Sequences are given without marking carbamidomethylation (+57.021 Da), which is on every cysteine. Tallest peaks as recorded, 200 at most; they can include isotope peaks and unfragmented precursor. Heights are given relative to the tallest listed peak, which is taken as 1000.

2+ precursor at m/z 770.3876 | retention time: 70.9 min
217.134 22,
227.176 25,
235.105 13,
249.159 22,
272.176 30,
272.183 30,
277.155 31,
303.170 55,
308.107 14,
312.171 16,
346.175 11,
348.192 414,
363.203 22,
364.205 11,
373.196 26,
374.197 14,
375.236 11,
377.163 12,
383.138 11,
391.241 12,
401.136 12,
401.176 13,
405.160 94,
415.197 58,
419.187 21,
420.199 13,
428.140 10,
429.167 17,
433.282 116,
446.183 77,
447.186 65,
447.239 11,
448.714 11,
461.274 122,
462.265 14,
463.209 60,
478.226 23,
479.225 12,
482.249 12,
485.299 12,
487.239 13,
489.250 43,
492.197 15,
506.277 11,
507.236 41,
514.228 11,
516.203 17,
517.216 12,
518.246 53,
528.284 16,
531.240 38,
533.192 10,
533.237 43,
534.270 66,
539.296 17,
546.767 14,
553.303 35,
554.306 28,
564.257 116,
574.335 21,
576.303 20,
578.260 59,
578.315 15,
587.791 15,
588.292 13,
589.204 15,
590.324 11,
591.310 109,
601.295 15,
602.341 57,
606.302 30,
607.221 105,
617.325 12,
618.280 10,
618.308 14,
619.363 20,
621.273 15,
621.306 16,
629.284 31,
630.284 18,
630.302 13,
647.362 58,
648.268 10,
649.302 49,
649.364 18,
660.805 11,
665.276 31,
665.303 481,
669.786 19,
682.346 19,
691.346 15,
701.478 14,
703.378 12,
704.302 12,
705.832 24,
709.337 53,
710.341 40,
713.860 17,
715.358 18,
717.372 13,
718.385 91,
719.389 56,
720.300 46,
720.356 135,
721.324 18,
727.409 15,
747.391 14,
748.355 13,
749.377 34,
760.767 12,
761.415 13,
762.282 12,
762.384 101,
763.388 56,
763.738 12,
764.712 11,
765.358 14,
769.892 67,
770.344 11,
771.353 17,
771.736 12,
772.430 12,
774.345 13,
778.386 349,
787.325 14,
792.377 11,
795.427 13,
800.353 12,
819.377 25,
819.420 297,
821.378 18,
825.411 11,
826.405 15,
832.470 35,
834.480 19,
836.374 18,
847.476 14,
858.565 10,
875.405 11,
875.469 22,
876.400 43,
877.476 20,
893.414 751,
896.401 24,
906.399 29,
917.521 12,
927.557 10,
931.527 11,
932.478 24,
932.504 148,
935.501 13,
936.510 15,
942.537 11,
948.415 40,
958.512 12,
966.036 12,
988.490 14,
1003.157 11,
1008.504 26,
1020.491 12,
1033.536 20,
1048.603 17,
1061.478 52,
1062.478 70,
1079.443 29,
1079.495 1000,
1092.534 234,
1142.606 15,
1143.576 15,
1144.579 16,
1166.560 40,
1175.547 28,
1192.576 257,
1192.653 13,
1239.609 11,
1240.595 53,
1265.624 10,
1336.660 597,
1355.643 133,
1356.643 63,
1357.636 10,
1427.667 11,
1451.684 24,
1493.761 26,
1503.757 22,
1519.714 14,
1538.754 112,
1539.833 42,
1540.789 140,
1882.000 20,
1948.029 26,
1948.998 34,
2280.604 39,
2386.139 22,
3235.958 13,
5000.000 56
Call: LAYIWDITTCQR
P(correct): 0.99
Modified residues: only the fixed ones; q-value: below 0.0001; Precursor neutral mass: 1538.761 Da
Peaks accounted for:
| m/z | ion |
|---|---|
| 463.209 | y3 |
| 564.257 | y4 |
| 665.303 | y5 |
| 778.386 | y6 |
| 893.414 | y7 |
| 1079.495 | y8 |
| 1192.576 | y9 |
| 1355.643 | y10 |
| 348.192 | b3 |
| 461.274 | b4 |
| 647.362 | b5 |
| 762.384 | b6 |
| 875.469 | b7 |
| 446.183 | y3-NH3 |
| 875.405 | y7-H2O |
| 876.400 | y7-NH3 |
| 1061.478 | y8-H2O |
| 1062.478 | y8-NH3 |
| 531.240 | y8-H2O 2+ |
| 1175.547 | y9-NH3 |
| 587.791 | y9-H2O 2+ |
| 958.512 | b8-H2O |
| 433.282 | a4 |
| 619.363 | a5 |
| 847.476 | a7 |
| 249.159 | internal YI-CO |
| 277.155 | internal YI |
| 415.197 | internal IWD |
| 528.284 | internal IWDI |
| 534.270 | internal AYIW |
| 578.260 | internal YIWD |
| 588.292 | y9-H2O 2+ M+1 |
| 763.388 | b6 M+1 |
| 1356.643 | y10 M+1 |
| 1357.636 | y10 M+2 |
Probable second peptide in the scan: CLVFINAWSSEGR (2+, m/z 769.88): y6 721.324, b6 747.391, y10 1166.560, y11 1265.624

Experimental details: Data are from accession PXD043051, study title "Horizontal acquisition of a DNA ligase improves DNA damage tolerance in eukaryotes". The origin of the sample is Adineta vaga. Sample details: material: whole animal soluble protein extract. Cleaved with trypsin. MS instrument: timsTOF Pro.